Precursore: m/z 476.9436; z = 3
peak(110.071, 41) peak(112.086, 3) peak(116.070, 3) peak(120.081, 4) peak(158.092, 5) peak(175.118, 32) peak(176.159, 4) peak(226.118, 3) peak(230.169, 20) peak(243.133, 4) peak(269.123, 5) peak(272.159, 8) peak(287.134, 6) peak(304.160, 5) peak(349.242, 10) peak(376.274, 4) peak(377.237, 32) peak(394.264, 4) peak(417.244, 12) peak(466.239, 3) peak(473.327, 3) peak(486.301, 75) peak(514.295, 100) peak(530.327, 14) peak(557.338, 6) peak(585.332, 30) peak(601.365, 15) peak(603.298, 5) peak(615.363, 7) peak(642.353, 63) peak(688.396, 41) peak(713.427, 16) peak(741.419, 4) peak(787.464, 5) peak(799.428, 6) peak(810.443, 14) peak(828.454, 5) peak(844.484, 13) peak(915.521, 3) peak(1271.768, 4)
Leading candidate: [TMT6plex]-FHAGVSALLER
Estimated confidence: 99%
Other possibilities: n/a
Elemental formula: C62[13C]4H106N17[15N]O17
Calculated mass: 1427.8088 Da
Precursor error: +0.1 ppm
Matched intensity: 92%
Bond coverage: 10 of 10
Protein match: DNA repair endonuclease XPF (NEMVEDRAFT_v1g168557, A7SB73)
Species: Nematostella vectensis
Neutral mass: 1427.809 Da
Interpreted peaks:
514.295: b2
486.301: a2
642.353: b4
688.396: y6
110.071: Imm-H
175.118: y1
377.237: b1
585.332: b3
230.169: tag ion
713.427: a5
601.365: y5
530.327: y4
810.443: b6-H2O
844.484: y8
417.244: y3
349.242: a1
272.159: internal-SAL
557.338: a3
287.134: y2-NH3
828.454: b6
787.464: y7
158.092: y1-NH3
304.160: y2
243.133: internal-LE
741.419: b5
120.081: Imm-F
112.086: Imm-R-NH3
915.521: y9

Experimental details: Species of origin: Nematostella vectensis. Conditions of this sample: material: decellularized mesoglea (extracellular matrix). The enzyme used for digestion was trypsin. Analysis was carried out on Q Exactive.